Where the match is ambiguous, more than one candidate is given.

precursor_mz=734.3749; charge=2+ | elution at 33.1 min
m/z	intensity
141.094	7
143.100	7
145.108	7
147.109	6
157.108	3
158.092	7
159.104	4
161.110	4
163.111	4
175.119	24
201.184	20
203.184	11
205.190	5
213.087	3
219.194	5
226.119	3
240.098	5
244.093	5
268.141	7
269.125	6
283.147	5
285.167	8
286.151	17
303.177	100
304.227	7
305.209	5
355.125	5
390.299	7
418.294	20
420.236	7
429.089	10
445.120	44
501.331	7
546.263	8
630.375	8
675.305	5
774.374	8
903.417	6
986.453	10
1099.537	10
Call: [+304.2054]-LM[+15.9949]EVEQDQR
Posterior probability: 0.99
Runners-up: -
PTMs: an iTRAQ 8-plex tag on the N-terminus and oxidation on M2
Formula: C53[13C]7H102N17[15N]O22S
Monoisotopic mass: 1466.7342 Da
Error: +0.7 ppm
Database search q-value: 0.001
Source protein: CaM kinase-like vesicle-associated protein (Camkv, Q63092)
Protein positions: 266-274
Explained peaks:
175.119 → y1
303.177 → y2
546.263 → y4
675.305 → y5
774.374 → y6
903.417 → y7
418.294 → b1
157.108 → y1-H2O
158.092 → y1-NH3
285.167 → y2-H2O
286.151 → y2-NH3
986.453 → y8-CH4SO
501.331 → b2-CH4SO
630.375 → b3-CH4SO
390.299 → a1
244.093 → internal QD
305.209 → cleaved tag

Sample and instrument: The sample material stems from Rattus rattus. Sample details: material: INS-1E insulinoma cells; strain: INS-1E. Cleavage enzyme: trypsin. MS instrument: LTQ Orbitrap Velos | fragmentation: HCD.